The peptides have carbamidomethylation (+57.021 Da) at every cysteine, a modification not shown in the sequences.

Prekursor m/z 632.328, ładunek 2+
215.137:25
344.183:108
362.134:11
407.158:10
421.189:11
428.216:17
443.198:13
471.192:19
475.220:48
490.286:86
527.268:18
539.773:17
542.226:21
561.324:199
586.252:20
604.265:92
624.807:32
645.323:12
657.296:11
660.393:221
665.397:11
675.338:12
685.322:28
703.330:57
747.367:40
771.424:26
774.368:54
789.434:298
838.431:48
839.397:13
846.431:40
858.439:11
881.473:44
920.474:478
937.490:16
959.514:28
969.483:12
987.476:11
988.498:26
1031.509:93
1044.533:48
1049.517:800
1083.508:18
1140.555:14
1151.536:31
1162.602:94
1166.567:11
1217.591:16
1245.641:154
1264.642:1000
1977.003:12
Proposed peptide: TLEMEVAK[hydroxyisobutyryl]EK (prob. 0.90)
PTMs: hydroxyisobutyrylation on K8
Chemical formula: C54H94N12O20S
Calculated monoisotopic mass: 1262.6428 Da
Source protein: Plasmalemma vesicle-associated protein (Plvap, Q91VC4)
Protein positions: 166-175
Species: Mus musculus
Precursor neutral mass: 1262.641 Da
Annotation: 215.137 is b2 | 344.183 is b3 | 475.220 is b4 | 490.286 is y3 | 561.324 is y4 | 586.252 is b5-H2O | 604.265 is b5 | 660.393 is y5 | 675.338 is a6 | 685.322 is b6-H2O | 703.330 is b6 | 771.424 is y6-H2O | 774.368 is b7 | 789.434 is y6 | 920.474 is y7 | 988.498 is b8 | 1031.509 is y8-H2O | 1049.517 is y8 | 1162.602 is y9

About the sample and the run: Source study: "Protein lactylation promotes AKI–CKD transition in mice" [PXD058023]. Sample origin: Mus musculus. Sample conditions: material: kidney. The digesting enzyme was trypsin. Data were collected on timsTOF Pro. Note that fragments of known charge are reported as if singly charged.